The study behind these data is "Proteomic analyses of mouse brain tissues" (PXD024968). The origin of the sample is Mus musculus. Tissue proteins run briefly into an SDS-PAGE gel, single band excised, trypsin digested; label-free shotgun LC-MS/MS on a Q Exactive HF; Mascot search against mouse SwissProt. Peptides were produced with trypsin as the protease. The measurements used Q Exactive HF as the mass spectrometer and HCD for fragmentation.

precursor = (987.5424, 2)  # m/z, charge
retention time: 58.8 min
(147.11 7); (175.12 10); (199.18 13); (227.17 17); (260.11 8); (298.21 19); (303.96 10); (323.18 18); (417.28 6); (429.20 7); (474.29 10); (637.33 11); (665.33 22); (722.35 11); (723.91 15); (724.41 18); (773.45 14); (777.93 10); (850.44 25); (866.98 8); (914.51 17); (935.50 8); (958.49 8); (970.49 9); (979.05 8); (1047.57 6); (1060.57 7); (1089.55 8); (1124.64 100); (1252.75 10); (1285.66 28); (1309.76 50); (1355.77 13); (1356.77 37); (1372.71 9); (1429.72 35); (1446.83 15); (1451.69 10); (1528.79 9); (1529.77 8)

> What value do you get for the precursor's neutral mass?
That works out to 1973.070 Da: (m/z − 1.00728) × 2.

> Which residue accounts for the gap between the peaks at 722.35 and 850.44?
Here the gap is 128.09, a match for lysine (K) with its residue mass of 128.09.

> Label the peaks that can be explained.
175.12 [y(1) +R], 474.29 [y(3) +WL], 914.51 [y(7)], 1124.64 [y(9) +PL], 1252.75 [y(10) +K], 1309.76 [y(11) +G], 1446.83 [y(12) +H], 723.91 [y(12)(2+)], 773.45 [y(13)(2+) +V], 429.20 [b(4)], 665.33 [b(6) +VH], 722.35 [b(7) +G], 850.44 [b(8) +K], 1060.57 [b(10) +PL], 637.33 [a(6)], 979.05 [prec-NH3(2+)], 323.18 [internal HGK]

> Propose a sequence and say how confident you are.
LEADVHGKPLPTIEWLR
Reliability: high, 99%
Could also be: n/a

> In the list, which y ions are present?
y1, y3, y7, y9, y10, y11, y12 and y13.